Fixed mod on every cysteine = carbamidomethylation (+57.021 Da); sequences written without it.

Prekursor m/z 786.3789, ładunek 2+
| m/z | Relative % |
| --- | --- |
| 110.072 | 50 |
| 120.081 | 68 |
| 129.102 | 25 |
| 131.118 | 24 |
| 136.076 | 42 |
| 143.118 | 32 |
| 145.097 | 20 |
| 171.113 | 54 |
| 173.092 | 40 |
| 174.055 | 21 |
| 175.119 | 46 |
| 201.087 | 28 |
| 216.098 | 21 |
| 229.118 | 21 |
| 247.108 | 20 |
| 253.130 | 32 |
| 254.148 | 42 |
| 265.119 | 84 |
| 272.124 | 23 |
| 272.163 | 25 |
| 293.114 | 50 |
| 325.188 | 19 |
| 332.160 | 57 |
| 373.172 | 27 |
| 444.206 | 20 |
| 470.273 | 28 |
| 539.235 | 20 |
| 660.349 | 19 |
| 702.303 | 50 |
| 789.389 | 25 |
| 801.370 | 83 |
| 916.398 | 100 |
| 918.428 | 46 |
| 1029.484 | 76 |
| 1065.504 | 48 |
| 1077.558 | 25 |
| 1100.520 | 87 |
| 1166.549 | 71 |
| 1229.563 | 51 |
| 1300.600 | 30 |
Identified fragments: 175.119 y1 | 539.235 y4 | 702.303 y5 | 801.370 y6 | 916.398 y7 | 1029.484 y8 | 1100.520 y9 | 1229.563 y10 | 1300.600 y11 | 171.113 b2 | 272.163 b3 | 254.148 b3-H2O | 325.188 b4-H2O | 143.118 a2 | 145.097 int(AT-CO) | 173.092 int(AT) | 201.087 int(AE) | 229.118 int(ID) | 272.124 int(AEA) | 373.172 int(ATAE) | 120.081 imm(F) | 136.076 imm(Y)
Proposed peptide: VATAEAIDVYCFGR (confident, 99%)
Formula: C69H106N18O22S
Theoretical neutral mass: 1570.7450 Da
Precursor mass error: -1.1 ppm
Intensity explained: 60%
Bond coverage: 10 of 13
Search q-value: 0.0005
Measured neutral mass: 1570.743 Da

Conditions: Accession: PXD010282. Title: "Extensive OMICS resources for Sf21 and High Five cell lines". Species listed for the study: Spodoptera frugiperda and Trichoplusia ni. Experimental condition: strain: Sf21; material: cells; extract: tryptic peptides, high pH reversed-phase prefractionated; method: MaxQuant Andromeda peak list, HCD FTMS. Proteolysis: trypsin. Fragment m/z values are singly charged equivalents where a charge could be assigned, and as recorded otherwise.